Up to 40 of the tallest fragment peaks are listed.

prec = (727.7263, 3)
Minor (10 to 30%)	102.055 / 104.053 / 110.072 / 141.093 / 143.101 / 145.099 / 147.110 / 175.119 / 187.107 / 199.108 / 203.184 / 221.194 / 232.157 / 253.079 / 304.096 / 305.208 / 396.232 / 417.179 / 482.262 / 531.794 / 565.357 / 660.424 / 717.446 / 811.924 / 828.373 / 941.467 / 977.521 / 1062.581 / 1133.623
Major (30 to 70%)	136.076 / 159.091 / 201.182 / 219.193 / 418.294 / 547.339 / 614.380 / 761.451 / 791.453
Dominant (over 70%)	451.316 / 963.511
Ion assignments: Imm-E at 102.055, Imm-M at 104.053, Imm-Y at 136.076, internal GMD at 304.096, internal IGMD at 417.179, b1+ at 418.294, y1+ at 451.316, b2+ at 547.339, y2+ at 614.380, b3+ at 660.424, b4+ at 717.446, y3+ at 761.451, b6+ at 963.511, y5+ at 977.521, b7+ at 1062.581, b8+ at 1133.623
Ranking:
#1 (itraq8)-IEIGMDVAASEFYK(itraq8): 0.99
Elemental formula: C85[13C]14H157N21[15N]2O29S
Precursor error: -3.6 ppm
Cleavages seen: 11 of 13
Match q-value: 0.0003

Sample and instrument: Organism: Penaeus vannamei. Conditions of this sample: material: hepatopancreas; treatment: white spot syndrome virus infection; time: 12 h post infection. Proteins were proteolysed with trypsin. Note that the instrument was Q Exactive HF.